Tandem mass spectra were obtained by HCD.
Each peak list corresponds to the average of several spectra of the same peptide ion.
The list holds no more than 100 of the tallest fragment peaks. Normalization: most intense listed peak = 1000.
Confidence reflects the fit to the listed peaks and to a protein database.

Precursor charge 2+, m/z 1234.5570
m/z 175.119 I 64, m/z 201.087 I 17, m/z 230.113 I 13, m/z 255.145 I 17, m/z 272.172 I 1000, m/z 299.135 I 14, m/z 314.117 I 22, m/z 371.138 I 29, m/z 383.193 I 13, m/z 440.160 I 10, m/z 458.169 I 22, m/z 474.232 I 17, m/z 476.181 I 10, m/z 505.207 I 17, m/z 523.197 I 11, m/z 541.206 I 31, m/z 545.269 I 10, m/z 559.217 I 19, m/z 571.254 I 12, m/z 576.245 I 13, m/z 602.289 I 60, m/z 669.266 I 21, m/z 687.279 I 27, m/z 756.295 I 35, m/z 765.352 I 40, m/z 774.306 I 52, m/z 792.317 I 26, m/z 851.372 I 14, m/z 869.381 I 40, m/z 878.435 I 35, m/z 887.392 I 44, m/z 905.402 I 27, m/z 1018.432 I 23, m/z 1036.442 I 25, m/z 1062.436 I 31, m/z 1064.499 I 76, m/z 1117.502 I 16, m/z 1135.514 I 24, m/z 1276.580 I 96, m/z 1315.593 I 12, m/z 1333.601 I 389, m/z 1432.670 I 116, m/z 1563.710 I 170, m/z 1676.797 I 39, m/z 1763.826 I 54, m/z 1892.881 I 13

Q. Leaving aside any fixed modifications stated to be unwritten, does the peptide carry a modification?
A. No, none to report.

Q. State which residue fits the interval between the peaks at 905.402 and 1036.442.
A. Observed 131.040, residue mass 131.040, matched to methionine (M).

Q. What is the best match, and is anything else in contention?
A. EAMGSTQSIMVGPDGELYGASDPR
Probability: 99%

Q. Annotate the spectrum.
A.
175.119 y1+
272.172 y2+
474.232 y4+
545.269 y5+
602.289 y6+
765.352 y7+
878.435 y8+
1064.499 y10+
1276.580 y12+
1333.601 y13+
1432.670 y14+
1563.710 y15+
1676.797 y16+
1763.826 y17+
201.087 b2+
476.181 b5+
792.317 b8+
905.402 b9+
1036.442 b10+
1135.514 b11+
255.145 y2-NH3+
1315.593 y13-H2O+
314.117 b3-H2O+
371.138 b4-H2O+
458.169 b5-H2O+
559.217 b6-H2O+
687.279 b7-H2O+
774.306 b8-H2O+
887.392 b9-H2O+
1018.432 b10-H2O+
1117.502 b11-H2O+
230.113 TQ internal

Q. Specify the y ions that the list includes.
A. y1, y2, y4, y5, y6, y7, y8, y10, y12, y13, y14, y15, y16 and y17.